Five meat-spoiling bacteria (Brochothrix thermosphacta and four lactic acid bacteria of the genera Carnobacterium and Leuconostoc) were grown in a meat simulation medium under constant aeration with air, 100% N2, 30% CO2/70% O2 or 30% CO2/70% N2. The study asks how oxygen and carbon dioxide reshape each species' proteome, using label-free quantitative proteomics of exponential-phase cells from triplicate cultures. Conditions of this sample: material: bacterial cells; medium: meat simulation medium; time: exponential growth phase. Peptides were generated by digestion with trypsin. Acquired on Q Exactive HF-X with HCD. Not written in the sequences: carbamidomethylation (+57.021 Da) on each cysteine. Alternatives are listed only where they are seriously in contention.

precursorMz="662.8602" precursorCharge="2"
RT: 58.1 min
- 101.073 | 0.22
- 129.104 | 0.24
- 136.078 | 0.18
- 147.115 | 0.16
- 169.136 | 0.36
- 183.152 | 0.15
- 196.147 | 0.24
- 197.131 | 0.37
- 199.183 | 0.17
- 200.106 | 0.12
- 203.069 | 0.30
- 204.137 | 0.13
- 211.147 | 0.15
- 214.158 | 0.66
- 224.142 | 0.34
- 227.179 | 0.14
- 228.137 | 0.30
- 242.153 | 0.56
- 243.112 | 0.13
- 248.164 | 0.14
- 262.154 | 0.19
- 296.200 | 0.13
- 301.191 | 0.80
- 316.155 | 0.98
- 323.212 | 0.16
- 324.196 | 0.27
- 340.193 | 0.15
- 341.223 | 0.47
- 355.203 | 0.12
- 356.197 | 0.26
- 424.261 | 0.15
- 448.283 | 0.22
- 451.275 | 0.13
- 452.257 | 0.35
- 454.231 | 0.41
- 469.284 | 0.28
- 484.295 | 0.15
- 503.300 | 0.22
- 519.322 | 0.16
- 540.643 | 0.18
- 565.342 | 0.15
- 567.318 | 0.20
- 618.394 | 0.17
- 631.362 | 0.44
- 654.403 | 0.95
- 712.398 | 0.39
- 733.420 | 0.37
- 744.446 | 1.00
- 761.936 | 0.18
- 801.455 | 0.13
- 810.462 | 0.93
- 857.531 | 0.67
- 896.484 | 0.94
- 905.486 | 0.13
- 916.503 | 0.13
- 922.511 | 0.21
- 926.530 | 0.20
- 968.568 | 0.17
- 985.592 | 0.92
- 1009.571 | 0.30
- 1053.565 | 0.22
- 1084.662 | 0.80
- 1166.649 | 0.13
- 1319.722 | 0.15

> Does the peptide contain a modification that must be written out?
No.

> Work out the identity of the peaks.
129.10 → y1-H2O
136.08 → immonium Y
147.12 → y1
203.07 → b2
248.16 → y2
316.16 → b3
448.28 → y4
519.32 → y5
618.39 → y6
733.42 → y7
896.48 → y8
1009.57 → y9

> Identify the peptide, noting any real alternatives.
SDLLYDVASLTK
Match confidence: 99%
Also possible: n/a
Likely also present: QLVQILQQLSR/2 at m/z 663.41, with b2 242.15, y2 262.15, b3 341.22, b4 469.28, y4 503.30, y5 631.36, y6 744.45, y7 857.53, y8 985.59, y9 1084.66